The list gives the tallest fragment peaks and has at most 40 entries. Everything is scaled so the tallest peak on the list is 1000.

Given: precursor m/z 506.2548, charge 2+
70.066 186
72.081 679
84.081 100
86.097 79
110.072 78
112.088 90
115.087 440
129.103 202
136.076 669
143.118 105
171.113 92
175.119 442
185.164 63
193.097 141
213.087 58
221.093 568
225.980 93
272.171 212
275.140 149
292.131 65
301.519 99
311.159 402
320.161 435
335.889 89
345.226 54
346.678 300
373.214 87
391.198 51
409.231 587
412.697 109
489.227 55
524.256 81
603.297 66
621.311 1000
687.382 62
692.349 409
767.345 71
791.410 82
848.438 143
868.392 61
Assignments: y1 at 175.119 | y2 at 272.171 | y3 at 409.231 | y4 at 524.256 | y5 at 621.311 | y5++ at 311.159 | y6 at 692.349 | y6++ at 346.678 | y7 at 791.410 | y8 at 848.438 | b2 at 221.093 | b3 at 320.161 | b4 at 391.198 | y5-H2O at 603.297 | a2 at 193.097 | internal VA-CO at 143.118 | internal VA at 171.113 | internal PD at 213.087 | immonium P at 70.066 | immonium V at 72.081 | immonium H at 110.072 | immonium R-NH3 at 112.088 | immonium Y at 136.076
Likeliest peptide: YGVAPDHPR
Conf.: almost certain
Modified residues: none
Elemental formula: C45H66N14O13
Calculated monoisotopic mass: 1010.4934 Da
Intensity explained: 79%
Cleavages seen: 8 of 8
Organism: Streptomyces peucetius
Measured neutral mass: 1010.495 Da

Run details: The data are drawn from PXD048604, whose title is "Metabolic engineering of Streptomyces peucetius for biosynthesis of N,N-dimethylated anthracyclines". Sample from Streptomyces peucetius subsp. caesius. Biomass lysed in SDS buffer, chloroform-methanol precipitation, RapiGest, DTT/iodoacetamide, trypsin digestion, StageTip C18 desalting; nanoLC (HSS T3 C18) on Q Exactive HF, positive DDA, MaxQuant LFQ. Proteins were cut into peptides with trypsin. Instrument: Q Exactive HF (fragmentation by HCD).